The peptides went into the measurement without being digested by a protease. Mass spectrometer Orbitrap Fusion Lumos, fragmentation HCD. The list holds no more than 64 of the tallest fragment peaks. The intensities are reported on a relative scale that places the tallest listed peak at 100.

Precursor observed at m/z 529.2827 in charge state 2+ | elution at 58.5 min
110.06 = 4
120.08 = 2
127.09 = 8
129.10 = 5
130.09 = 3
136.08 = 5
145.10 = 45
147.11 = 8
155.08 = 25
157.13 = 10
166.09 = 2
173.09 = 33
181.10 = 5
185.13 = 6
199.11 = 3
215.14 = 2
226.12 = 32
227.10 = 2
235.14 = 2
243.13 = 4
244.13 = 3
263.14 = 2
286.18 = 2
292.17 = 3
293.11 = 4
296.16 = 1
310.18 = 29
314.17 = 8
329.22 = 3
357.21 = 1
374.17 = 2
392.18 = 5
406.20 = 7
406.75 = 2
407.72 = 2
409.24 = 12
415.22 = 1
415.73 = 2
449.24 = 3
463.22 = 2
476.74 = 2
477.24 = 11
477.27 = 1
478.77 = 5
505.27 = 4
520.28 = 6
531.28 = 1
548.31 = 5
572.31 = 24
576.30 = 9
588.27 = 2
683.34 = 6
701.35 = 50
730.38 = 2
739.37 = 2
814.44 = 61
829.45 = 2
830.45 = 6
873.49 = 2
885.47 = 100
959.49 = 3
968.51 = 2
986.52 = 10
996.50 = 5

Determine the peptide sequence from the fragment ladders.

The precursor has m/z 529.2827 and charge 2+, which gives a neutral mass of 1056.551 Da.

y series, read from the C-terminus, starting from water plus a proton (19.018):
y1 147.11: +128.09 = K
y2 310.18: +163.07 = Y
y3 409.24: +99.06 = V
y4 572.31: +163.07 = Y
y5 701.35: +129.04 = E
y6 814.44: +113.09 = L/I
y7 885.47: +71.03 = A
y8 986.52: +101.05 = T
Last y -> MH+ (whole peptide): 71.04 = A

The b ladder begins at 1.007 (a proton) and is read from the N-terminus:
b2 173.09: +172.08 = a gap (could be A + T, in either order)
b3 244.13: +71.04 = A
b4 357.21: +113.08 = L/I

Spectrum assigned to ATALEYVYK (calc. 1056.549 Da). These steps cannot tell L from I.

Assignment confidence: high
Peaks accounted for:
* 885.47 = y7+
* 814.44 = y6+
* 701.35 = y5+
* 145.10 = a2+
* 173.09 = b2+
* 226.12 = b3-H2O+
* 310.18 = y2+
* 155.08 = b2-H2O+
* 572.31 = y4+
* 409.24 = y3+
* 477.24 = internal-ALEY
* 157.13 = internal-AL-CO
* 986.52 = y8+
* 314.17 = internal-ALE
* 147.11 = y1+
* 406.20 = internal-LEY
* 185.13 = internal-AL
* 683.34 = y5-H2O+
* 520.28 = parent-H2O++
* 129.10 = y1-H2O+
* 136.08 = imm Y
* 392.18 = internal-EYV
* 243.13 = internal-LE
* 293.11 = internal-EY
* 505.27 = internal-LEYV
* 244.13 = b3+
* 292.17 = y2-H2O+
* 329.22 = a4+
* 130.09 = y1-NH3+
* 407.72 = y6++
* 263.14 = internal-YV
* 374.17 = internal-EYV-H2O
* 235.14 = internal-YV-CO
* 968.51 = y8-H2O+
* 215.14 = internal-LE-CO
* 286.18 = internal-TAL
* 730.38 = b7-H2O+
* 357.21 = b4+
* 296.16 = internal-ALE-H2O
* 415.22 = internal-TALE